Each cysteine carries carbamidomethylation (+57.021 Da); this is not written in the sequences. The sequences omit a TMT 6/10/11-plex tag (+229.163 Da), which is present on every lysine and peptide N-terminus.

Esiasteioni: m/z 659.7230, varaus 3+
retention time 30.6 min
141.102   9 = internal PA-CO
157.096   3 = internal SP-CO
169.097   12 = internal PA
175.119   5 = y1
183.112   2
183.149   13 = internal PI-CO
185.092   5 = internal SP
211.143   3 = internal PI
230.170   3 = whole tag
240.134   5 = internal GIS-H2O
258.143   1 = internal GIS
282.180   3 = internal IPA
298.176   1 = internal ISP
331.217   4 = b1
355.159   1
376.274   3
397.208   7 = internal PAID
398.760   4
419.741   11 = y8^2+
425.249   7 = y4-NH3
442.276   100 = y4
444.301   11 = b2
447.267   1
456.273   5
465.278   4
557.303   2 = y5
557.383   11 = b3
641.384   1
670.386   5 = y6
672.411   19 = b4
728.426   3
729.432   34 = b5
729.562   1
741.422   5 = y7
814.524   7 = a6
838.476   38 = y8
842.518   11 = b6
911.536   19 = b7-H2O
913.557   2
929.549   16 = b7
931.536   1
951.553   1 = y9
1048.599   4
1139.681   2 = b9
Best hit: TLLDGISPIPAIDPGIR (prob. 0.99)
Mods: only the fixed ones; Formula: C87[13C]4H154N21[15N]O26; Precursor error: -1.9 ppm; Bonds covered: 14 of 16; Protein match: tRNA dimethylallyltransferase (miaA, A0A3T1CIT0); Location: 119-135; Protein's organism: Qipengyuania flava

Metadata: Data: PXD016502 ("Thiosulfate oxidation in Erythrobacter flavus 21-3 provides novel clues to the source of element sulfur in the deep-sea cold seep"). The sample was obtained from Qipengyuania flava. Sample conditions: strain: 21-3; genome: CP032228; material: cells; genotype: wild type; medium: 2216E marine broth in artificial seawater. The digestion used trypsin. Instrument: Q Exactive Plus, HCD.